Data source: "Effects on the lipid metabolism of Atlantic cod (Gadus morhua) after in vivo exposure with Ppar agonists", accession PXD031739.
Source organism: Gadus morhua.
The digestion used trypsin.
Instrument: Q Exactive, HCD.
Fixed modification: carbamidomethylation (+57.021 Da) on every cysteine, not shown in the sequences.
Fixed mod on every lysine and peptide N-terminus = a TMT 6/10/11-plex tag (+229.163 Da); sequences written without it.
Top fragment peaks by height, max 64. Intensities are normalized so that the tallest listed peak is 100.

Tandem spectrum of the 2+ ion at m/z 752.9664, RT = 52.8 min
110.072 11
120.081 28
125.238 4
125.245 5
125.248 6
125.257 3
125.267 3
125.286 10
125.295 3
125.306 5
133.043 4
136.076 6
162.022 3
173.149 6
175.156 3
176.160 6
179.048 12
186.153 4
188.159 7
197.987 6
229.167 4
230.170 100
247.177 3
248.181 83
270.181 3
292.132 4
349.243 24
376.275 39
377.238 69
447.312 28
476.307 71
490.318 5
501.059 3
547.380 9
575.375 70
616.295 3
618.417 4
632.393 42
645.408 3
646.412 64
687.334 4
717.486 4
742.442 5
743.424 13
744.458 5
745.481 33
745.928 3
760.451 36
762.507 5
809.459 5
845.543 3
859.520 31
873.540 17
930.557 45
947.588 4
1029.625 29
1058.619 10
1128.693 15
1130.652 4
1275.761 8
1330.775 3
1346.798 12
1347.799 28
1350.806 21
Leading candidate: FVVAVQGQAK (prob. 0.99)
Mods: only the fixed ones; Molecular formula: C64[13C]8H119N15[15N]2O17; Theoretical neutral mass: 1503.9179 Da; Precursor mass error: +0.2 ppm; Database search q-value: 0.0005; Protein: Glutathione S-transferase kappa (gstk1, A0A8C4ZDY6); Residues: 101-110; Taxon: Gadus morhua; Neutral mass: 1503.918 Da
Ions assigned:
- 230.170: cleaved tag
- 476.307: b2+
- 575.375: b3+
- 377.238: b1+
- 646.412: b4+
- 930.557: b7+
- 632.393: y4+
- 376.275: y1+
- 760.451: y5+
- 745.481: b5+
- 859.520: y6+
- 1029.625: y8+
- 447.312: y2+
- 120.081: imm F
- 349.243: a1+
- 873.540: b6+
- 1128.693: y9+
- 743.424: y5-NH3+
- 1058.619: b8+
- 547.380: a3+
- 744.458: parent-NH3++
- 717.486: a5+
- 618.417: a4+
- 270.181: internal VVA
- 845.543: a6+